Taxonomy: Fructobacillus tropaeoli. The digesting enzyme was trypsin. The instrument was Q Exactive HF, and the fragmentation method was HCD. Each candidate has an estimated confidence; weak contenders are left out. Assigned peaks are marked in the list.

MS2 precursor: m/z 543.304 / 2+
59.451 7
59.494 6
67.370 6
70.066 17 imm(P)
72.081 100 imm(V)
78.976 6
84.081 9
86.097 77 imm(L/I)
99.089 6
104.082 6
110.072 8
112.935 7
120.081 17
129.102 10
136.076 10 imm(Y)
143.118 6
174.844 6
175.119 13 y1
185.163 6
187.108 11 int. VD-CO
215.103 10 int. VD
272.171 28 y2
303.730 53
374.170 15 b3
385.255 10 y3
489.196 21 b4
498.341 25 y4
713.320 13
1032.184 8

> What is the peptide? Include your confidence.
1. [-17.0265]-QYVDVLIPR - 99%